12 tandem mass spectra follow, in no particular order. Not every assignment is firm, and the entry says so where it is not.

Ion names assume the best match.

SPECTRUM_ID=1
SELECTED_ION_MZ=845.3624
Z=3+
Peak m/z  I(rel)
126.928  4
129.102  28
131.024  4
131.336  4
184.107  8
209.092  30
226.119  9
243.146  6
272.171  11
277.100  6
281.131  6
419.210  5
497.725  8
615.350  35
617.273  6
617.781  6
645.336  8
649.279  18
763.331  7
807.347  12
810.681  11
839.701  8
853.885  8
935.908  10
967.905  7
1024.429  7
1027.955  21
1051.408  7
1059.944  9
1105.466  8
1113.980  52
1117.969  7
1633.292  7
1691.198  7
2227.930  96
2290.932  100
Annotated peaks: 272.171 is y2; 497.725 is y7 2+; 649.279 is y10 2+; 1024.429 is y16 2+; 1059.944 is y17 2+; 2290.932 is y19; 243.146 is b2; 763.331 is b7; 617.273 is y10-CH4SO 2+; 226.119 is b2-NH3; 617.781 is y10-CH4SO 2+ isotope
Interpretation: NKGDANYNMLDTSDVC[+57.0215]C[+57.0215]M[+15.9949]RPR selected as M+1
P(correct): 90%
Could also be: none
From protein: Pyrimidodiazepine synthase-like (LOC113501099, A0A7E5WB72)
Protein positions: 230-250
Measured neutral mass: 2533.065 Da (M+1 peak)

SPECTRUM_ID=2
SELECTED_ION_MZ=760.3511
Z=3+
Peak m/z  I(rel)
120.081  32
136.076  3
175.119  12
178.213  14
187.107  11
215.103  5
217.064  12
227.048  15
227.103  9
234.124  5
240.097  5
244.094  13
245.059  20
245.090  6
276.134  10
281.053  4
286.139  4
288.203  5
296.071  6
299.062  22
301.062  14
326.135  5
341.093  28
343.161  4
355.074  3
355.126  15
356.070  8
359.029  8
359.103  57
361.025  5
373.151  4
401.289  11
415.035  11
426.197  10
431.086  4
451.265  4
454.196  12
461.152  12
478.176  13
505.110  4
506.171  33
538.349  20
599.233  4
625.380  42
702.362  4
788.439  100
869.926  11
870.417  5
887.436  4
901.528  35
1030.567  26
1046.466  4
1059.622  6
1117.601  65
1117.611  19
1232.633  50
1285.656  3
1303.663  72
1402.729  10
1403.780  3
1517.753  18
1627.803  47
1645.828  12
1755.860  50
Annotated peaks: 175.119 is y1; 288.203 is y2; 401.289 is y3; 538.349 is y4; 625.380 is y5; 788.439 is y6; 901.528 is y7; 451.265 is y7 2+; 1030.567 is y8; 1117.601 is y9; 1232.633 is y10; 1303.663 is y11; 1402.729 is y12; 1517.753 is y13; 1645.828 is y14; 887.436 is y15 2+; 245.059 is b2; 359.103 is b3; 506.171 is b4; 1285.656 is y11-H2O; 1627.803 is y14-H2O; 1755.860 is y15-H2O; 227.048 is b2-H2O; 341.093 is b3-H2O; 217.064 is a2; 478.176 is a4; 187.107 is internal DV-CO; 215.103 is internal DV; 244.094 is internal QD; 276.134 is internal FQ; 286.139 is internal DVA; 343.161 is internal QDV; 120.081 is immonium F; 136.076 is immonium Y
Interpretation: C[+39.9949]TNFQQDVADSEIYSHLLR
P(correct): 75%
Could also be: something unlisted, 25%
Measured neutral mass: 2278.031 Da

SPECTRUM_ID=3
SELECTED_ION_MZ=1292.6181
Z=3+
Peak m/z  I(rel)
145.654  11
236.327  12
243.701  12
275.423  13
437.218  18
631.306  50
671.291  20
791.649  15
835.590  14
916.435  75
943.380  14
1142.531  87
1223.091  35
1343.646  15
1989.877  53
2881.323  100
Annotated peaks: 631.306 is y6; 916.435 is y9; 1142.531 is y11; 2881.323 is y29
Interpretation: SNDPASVPLLPPGANPPYPSNPYASASAPEPSTPGSDQK selected as M+1
P(correct): 60%
Could also be: something unlisted, 40%
Measured neutral mass: 3874.832 Da (M+1 peak)

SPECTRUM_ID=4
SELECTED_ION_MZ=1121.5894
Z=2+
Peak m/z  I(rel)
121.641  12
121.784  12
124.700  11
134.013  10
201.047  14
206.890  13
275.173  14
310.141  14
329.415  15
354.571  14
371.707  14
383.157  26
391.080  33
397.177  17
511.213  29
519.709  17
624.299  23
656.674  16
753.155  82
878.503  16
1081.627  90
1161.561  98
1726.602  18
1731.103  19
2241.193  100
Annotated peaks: 275.173 is y3; 1081.627 is y11; 383.157 is b4; 511.213 is b5; 624.299 is b6; 1161.561 is b11; 310.141 is internal DPP
Interpretation: AN[-17.0265]DVQLLTHADPPDLLSIAAGK
P(correct): 35%
Could also be: something unlisted, 65%
Measured neutral mass: 2241.164 Da

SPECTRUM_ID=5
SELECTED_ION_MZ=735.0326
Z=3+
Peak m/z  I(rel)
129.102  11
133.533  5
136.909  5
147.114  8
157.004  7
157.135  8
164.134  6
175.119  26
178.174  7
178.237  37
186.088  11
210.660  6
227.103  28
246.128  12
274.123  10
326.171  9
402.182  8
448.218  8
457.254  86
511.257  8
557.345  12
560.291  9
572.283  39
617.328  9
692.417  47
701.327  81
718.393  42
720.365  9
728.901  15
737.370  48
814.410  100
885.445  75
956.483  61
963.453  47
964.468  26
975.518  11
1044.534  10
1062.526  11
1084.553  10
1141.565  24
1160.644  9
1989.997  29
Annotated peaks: 175.119 is y1; 457.254 is y4; 572.283 is y5; 701.327 is y6; 814.410 is y7; 885.445 is y8; 956.483 is y9; 1084.553 is y10; 1141.565 is y11; 737.370 is b6; 963.453 is b8; 1062.526 is b9; 1044.534 is b9-H2O; 186.088 is internal GQ; 227.103 is internal PE; 326.171 is internal PEV; 511.257 is internal PEVGQ
Interpretation: KTQMTFPEVGQAALEN[+0.9840]GPQR
P(correct): 99%
Could also be: none
From protein: Proton-coupled amino acid transporter-like protein pathetic isoform X1 (LOC113494023, A0A7E5VIC7)
Protein positions: 151-170
Measured neutral mass: 2202.076 Da

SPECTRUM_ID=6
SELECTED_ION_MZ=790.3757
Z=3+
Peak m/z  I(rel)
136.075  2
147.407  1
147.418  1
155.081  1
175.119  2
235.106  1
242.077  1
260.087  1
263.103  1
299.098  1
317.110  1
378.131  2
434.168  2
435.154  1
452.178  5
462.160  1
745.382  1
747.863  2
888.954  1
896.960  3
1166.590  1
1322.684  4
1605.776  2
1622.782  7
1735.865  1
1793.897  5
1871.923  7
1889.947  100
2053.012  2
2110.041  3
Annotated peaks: 175.119 is y1; 745.382 is y7; 1166.590 is y12; 1322.684 is y13; 747.863 is y15 2+; 1622.782 is y16; 1735.865 is y17; 896.960 is y18 2+; 1889.947 is y19; 2053.012 is y20; 2110.041 is y21; 260.087 is b3; 317.110 is b4; 1605.776 is y16-NH3; 1871.923 is y19-H2O; 242.077 is b3-H2O; 299.098 is b4-H2O; 462.160 is b5-H2O; 155.081 is internal PG; 136.075 is immonium Y
Interpretation: GSDGYPGLQGDRGPP[+15.9949]GPP[+15.9949]GLTGER
P(correct): 35%
Could also be: something unlisted, 65%
Measured neutral mass: 2368.105 Da

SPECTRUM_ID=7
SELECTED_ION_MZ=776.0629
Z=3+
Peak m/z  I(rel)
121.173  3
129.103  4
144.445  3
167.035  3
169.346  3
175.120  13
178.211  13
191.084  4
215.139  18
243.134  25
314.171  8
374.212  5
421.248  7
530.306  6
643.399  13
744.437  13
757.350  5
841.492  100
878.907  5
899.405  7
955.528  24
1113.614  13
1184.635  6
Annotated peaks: 175.120 is y1; 530.306 is y4; 643.399 is y5; 744.437 is y6; 841.492 is y7; 421.248 is y7 2+; 955.528 is y8; 1113.614 is y10; 1184.635 is y11; 243.134 is b2; 314.171 is b3; 899.405 is b9; 215.139 is a2
Interpretation: LEAAEQGAELEAGTNPTLQQVR selected as M+1
P(correct): 99%
Could also be: none
From protein: Actin-associated protein FAM107A (LOC113502409, A0A7E5WGF1)
Protein positions: 89-110
Measured neutral mass: 2325.167 Da (M+1 peak)

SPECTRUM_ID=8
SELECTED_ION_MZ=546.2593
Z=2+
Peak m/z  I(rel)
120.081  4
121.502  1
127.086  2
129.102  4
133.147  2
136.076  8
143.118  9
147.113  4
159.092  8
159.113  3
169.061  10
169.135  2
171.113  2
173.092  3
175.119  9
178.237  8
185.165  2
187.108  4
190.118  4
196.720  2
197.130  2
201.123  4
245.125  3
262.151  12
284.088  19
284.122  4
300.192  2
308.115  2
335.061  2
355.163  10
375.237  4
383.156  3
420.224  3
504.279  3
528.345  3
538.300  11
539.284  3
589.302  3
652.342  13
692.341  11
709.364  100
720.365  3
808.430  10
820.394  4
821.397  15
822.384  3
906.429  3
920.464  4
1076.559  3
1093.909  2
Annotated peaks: 175.119 is y1; 262.151 is y2; 375.237 is y3; 538.300 is y4; 652.342 is y5; 709.364 is y6; 808.430 is y7; 169.061 is b2; 284.088 is b3; 383.156 is b4; 245.125 is y2-NH3; 692.341 is y6-NH3; 906.429 is y8-NH3; 355.163 is a4; 201.123 is internal IS; 136.076 is immonium Y
Interpretation: AN[-17.0265]DVGNYISR
P(correct): 70%
Could also be: something unlisted, 30%
Measured neutral mass: 1090.504 Da

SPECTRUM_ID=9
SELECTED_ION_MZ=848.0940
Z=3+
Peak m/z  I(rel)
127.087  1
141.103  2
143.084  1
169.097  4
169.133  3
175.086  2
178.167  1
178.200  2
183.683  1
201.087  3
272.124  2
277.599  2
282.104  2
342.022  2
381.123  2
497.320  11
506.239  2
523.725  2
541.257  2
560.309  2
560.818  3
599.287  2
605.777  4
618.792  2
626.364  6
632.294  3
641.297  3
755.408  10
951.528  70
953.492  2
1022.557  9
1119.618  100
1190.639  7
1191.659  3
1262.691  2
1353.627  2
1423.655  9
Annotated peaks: 497.320 is y4; 626.364 is y5; 755.408 is y6; 951.528 is y8; 1022.557 is y9; 1119.618 is y10; 560.309 is y10 2+; 1190.639 is y11; 599.287 is b5; 541.257 is b10 2+; 605.777 is b11 2+; 641.297 is b12 2+; 1423.655 is b14; 632.294 is b12-H2O 2+; 127.087 is a2; 141.103 is internal AP-CO; 169.097 is internal AP; 201.087 is internal AE; 272.124 is internal AEA
Interpretation: GPW[+15.9949]NKPQADAEAAAPAPVEEPKPR
P(correct): 35%
Could also be: something unlisted, 65%
Measured neutral mass: 2541.260 Da

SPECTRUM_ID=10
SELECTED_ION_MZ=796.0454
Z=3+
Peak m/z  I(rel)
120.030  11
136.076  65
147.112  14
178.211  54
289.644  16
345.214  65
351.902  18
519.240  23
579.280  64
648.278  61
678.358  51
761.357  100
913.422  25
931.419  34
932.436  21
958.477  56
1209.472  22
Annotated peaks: 147.112 is y1; 345.214 is y3; 579.280 is y5; 678.358 is y6; 519.240 is b5; 648.278 is b6; 761.357 is b7; 931.419 is b9-H2O; 136.076 is immonium Y
Interpretation: GN[-17.0265]NLHEISTPAGEEYLVSM[+15.9949]PTK
P(correct): 20%
Could also be: GNN[-17.0265]LHEISTPAGEEYLVSM[+15.9949]PTK, 20%; something unlisted, 60%
Measured neutral mass: 2385.114 Da

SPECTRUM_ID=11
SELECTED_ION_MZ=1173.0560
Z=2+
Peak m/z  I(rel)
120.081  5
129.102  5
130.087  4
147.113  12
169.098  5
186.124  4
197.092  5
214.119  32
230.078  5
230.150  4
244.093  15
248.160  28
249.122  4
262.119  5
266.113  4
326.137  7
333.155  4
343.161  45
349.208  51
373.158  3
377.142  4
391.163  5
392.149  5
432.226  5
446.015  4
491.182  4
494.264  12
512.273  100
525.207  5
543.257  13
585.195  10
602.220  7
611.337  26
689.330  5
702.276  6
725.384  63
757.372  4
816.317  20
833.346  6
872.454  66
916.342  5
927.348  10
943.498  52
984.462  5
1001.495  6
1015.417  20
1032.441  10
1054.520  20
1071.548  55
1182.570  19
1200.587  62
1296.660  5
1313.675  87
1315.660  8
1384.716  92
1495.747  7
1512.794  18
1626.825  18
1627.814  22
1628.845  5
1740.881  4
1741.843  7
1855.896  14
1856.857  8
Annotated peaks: 147.113 is y1; 248.160 is y2; 349.208 is y3; 512.273 is y4; 611.337 is y5; 725.384 is y6; 872.454 is y7; 943.498 is y8; 1071.548 is y9; 1200.587 is y10; 1313.675 is y11; 1384.716 is y12; 1626.825 is y14; 1741.843 is y15; 1855.896 is y16; 214.119 is b2; 343.161 is b3; 833.346 is b7; 1032.441 is b9; 129.102 is y1-H2O; 130.087 is y1-NH3; 230.150 is y2-H2O; 494.264 is y4-H2O; 1054.520 is y9-NH3; 1296.660 is y11-NH3; 1495.747 is y13-NH3; 197.092 is b2-NH3; 326.137 is b3-NH3; 702.276 is b6-NH3; 816.317 is b7-NH3; 1015.417 is b9-NH3; 186.124 is a2; 230.078 is internal NN[+0.9840]; 244.093 is internal NE; 262.119 is internal FN; 333.155 is internal AFN; 391.163 is internal NEF; 432.226 is internal AFNV; 120.081 is immonium F; 1627.814 is y14 isotope
Interpretation: VNEFNN[+0.9840]NQALEQAFNVYTTK
P(correct): 60%
Could also be: VNEFN[+0.9840]NNQALEQAFNVYTTK, 35%
From protein: Atlastin-like isoform X1 (LOC113501762, A0A7E5WDP5)
Protein positions: 665-684
Measured neutral mass: 2344.097 Da

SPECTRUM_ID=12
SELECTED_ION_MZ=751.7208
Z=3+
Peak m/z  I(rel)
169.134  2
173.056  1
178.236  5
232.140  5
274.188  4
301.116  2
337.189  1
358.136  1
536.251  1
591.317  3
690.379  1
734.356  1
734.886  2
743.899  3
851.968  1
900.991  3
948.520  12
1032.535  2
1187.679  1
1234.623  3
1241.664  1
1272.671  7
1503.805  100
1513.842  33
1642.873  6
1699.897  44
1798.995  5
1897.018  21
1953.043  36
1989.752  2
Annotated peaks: 274.188 is y2; 591.317 is y5; 690.379 is y6; 1187.679 is y11; 1513.842 is y14; 1642.873 is y15; 1699.897 is y16; 1798.995 is y17; 948.520 is y18 2+; 1953.043 is y19; 173.056 is b2; 301.116 is b3; 358.136 is b4; 1032.535 is y20-NH3 2+; 536.251 is b6-H2O
Interpretation: GDQGPVGEP[+15.9949]GRP[+15.9949]ASIIVTSEVR
P(correct): 70%
Could also be: something unlisted, 30%
Measured neutral mass: 2252.141 Da

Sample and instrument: The study's record names Spodoptera frugiperda and Trichoplusia ni. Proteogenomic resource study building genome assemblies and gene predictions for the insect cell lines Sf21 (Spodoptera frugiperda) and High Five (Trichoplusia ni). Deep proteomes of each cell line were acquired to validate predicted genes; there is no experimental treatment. Peptides were produced with trypsin as the protease. Processing: isotope clusters collapsed and converted to charge 1; other peaks left as measured.